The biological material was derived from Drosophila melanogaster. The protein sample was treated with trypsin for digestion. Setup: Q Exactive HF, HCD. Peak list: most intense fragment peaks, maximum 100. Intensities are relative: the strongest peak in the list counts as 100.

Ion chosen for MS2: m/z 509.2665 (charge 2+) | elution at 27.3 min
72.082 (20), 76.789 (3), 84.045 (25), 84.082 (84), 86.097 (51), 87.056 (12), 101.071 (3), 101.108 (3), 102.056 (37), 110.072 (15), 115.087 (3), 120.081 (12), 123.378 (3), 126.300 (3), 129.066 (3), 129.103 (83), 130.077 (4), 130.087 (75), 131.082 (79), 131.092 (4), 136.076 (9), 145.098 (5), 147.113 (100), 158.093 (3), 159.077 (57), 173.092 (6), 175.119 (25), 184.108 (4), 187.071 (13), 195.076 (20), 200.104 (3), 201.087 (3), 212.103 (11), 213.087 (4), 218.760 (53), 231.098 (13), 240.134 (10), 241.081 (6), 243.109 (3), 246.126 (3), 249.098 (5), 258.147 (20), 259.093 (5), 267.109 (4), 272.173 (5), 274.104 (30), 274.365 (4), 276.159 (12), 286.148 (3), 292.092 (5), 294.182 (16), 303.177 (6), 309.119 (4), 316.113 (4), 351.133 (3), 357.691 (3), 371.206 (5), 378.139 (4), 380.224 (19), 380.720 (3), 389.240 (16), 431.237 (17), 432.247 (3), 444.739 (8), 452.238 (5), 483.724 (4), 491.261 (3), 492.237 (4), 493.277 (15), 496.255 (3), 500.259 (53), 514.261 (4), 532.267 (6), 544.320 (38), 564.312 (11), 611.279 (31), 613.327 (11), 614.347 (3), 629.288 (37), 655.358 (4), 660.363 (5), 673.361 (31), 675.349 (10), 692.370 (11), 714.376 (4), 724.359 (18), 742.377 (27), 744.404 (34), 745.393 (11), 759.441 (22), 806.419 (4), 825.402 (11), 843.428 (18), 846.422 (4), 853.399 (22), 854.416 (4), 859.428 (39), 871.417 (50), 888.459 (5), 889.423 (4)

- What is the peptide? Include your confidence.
  EEVRDLEK
Posterior probability: 99%

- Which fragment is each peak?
  y1 (147.113) | y2 (276.159) | y3 (389.240) | y5 (660.363) | y6 (759.441) | y6 2+ (380.224) | y7 2+ (444.739) | b2 (259.093) | b4 (514.261) | b5 (629.288) | b6 (742.377) | b7 (871.417) | y1-H2O (129.103) | y1-NH3 (130.087) | y2-H2O (258.147) | b2-H2O (241.081) | b4-H2O (496.255) | b5-H2O (611.279) | b6-H2O (724.359) | b7-H2O (853.399) | a1 (102.056) | a2 (231.098) | a6 (714.376) | a7 (843.428) | precursor-H2O 2+ (500.259) | internal-VRD (371.206) | imm(V) (72.082) | imm(E-H2O) (84.045) | imm(K-NH3) (84.082) | imm(L/I) (86.097) | imm(K) (101.108) | y1-NH3 M+1 (131.092)

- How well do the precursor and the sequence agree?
  The theoretical value, m/z 509.2642, yields a relative error of +4.5 ppm.

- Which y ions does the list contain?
  y1, y2, y3, y5, y6 and y7.

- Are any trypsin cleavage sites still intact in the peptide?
  1 skipped, after R4.

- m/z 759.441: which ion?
  mz=759.441; ion=y6; description=the last 6 residues (VRDLEK), charge 1+